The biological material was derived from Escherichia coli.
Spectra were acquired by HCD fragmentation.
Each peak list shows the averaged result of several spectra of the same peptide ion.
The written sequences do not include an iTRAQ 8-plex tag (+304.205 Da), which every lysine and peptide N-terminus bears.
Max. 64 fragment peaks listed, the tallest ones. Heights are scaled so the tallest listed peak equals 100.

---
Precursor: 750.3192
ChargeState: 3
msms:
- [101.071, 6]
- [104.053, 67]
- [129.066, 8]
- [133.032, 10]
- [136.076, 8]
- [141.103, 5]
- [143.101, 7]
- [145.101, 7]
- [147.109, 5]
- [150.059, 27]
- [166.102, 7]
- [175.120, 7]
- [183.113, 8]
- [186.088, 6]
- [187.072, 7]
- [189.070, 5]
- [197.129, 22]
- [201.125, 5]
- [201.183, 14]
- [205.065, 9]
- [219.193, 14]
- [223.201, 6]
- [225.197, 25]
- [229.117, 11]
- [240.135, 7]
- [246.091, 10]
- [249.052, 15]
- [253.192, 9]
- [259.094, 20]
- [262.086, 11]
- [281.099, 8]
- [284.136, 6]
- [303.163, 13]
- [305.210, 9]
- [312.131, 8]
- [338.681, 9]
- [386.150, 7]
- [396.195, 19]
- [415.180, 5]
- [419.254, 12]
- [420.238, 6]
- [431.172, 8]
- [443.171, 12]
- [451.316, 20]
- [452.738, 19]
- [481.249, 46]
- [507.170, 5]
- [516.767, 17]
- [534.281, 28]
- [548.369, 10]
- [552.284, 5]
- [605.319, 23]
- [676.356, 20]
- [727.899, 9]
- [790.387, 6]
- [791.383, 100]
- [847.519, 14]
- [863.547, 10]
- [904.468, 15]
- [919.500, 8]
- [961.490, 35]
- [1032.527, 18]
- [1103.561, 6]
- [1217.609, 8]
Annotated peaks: 101.071 (internal-GA-CO), 104.053 (M immonium), 129.066 (internal-GA), 150.059 (y1), 186.088 (internal-AGG), 187.072 (internal-DA), 189.070 (internal-GM), 201.125 (internal-DL-CO), 205.065 (internal-GM(+15.99)), 229.117 (internal-DL), 246.091 (internal-GGM), 262.086 (internal-GGM(+15.99)), 281.099 (y2), 305.210 (tag ion), 419.254 (b1), 534.281 (b2), 605.319 (b3), 676.356 (b4), 791.383 (b5), 904.468 (b6), 961.490 (b7), 1032.527 (b8), 1103.561 (b9), 1217.609 (b11)
Call: NDAADLGAAGGM(+15.99)GGMGGMGGMM
Confidence in the match: speculative
Lower-ranked matches: NDAADLGAAGGMGGMGGM(+15.99)GGMM, speculative; NDAADLGAAGGMGGM(+15.99)GGMGGMM, speculative
Same sequence; the site is what is uncertain.